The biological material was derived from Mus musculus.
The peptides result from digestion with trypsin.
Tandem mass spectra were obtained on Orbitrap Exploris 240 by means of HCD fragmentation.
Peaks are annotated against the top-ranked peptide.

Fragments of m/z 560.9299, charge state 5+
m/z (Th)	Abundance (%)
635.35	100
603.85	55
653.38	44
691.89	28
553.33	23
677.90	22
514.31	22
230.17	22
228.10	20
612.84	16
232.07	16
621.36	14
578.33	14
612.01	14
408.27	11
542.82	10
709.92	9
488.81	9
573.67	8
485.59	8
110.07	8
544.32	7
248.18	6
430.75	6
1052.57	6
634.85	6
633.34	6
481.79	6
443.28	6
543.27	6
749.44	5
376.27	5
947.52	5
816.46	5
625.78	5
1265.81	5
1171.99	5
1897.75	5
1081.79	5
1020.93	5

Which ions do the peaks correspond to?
{"whole tag": 230.17, "y1": 376.27, "b3^2+": 408.27, "y4^2+": 488.81, "b5^2+": 514.31, "b6^2+": 542.82, "y5-H2O^2+": 544.32, "y5^2+": 553.33, "b7^2+": 578.33, "y6^2+": 603.85, "b8^2+": 635.35, "y7^2+": 653.38, "b9^2+": 691.89, "y8^2+": 709.92}

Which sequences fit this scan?
[+229.1629]-DLK[+229.1629]PN[+0.9840]GANILVTEENK[+229.1629]K[+229.1629]
Posterior probability: 0.98

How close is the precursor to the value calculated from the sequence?
A theoretical m/z of 560.9376 puts the error at -13.8 ppm.

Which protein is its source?
E3 ubiquitin-protein ligase HUWE1 (Huwe1, Q7TMY8), residues 4191 to 4207.

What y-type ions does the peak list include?
y1, y4, y5, y6, y7 and y8.